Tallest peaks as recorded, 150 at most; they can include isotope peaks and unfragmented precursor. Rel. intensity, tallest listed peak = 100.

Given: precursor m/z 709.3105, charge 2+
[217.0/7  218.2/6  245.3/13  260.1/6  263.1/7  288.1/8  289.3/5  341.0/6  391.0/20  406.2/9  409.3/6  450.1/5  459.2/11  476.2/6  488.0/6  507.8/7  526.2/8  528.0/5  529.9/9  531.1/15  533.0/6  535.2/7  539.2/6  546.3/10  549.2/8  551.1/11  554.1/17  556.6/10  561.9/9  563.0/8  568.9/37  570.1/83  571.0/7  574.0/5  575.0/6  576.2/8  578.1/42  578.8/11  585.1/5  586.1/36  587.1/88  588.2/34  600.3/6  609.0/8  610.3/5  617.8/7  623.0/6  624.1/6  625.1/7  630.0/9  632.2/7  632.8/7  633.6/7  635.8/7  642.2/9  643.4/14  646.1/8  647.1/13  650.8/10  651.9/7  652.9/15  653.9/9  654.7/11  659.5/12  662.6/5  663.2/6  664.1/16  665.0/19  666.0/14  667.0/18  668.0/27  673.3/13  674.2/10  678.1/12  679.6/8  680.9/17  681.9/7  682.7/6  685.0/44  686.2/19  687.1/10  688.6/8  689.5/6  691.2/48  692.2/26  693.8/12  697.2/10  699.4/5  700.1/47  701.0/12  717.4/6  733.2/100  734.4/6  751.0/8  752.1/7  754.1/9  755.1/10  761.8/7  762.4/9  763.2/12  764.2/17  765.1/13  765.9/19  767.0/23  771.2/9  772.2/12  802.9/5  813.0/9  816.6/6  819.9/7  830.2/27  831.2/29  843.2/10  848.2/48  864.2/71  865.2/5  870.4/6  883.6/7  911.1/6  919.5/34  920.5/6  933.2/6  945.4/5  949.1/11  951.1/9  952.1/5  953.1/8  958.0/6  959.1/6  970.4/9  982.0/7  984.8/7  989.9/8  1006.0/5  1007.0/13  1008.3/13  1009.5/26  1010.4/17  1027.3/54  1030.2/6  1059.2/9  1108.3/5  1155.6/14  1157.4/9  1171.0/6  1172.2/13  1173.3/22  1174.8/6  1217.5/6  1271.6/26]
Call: FDQYMYPYYK (secure)
Modified residues: none; Chemical formula: C70H88N12O18S; Bonds covered: 6 of 9; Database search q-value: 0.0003
Annotation:
570.1  y4
733.2  y5
864.2  y6
1027.3  y7
578.1  y8++
391.0  b3
554.1  b4
685.0  b5
848.2  b6
1108.3  b8
667.0  b5-H2O
668.0  b5-NH3
830.2  b6-H2O
831.2  b6-NH3
700.1  parent-H2O++
571.0  y4 M+1
686.2  b5 M+1
865.2  y6 M+1

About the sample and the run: The enzyme used for digestion was trypsin. The instrument was Orbitrap Fusion Lumos, and the fragmentation method was CID. Expect fragment mass errors of up to 0.5 m/z.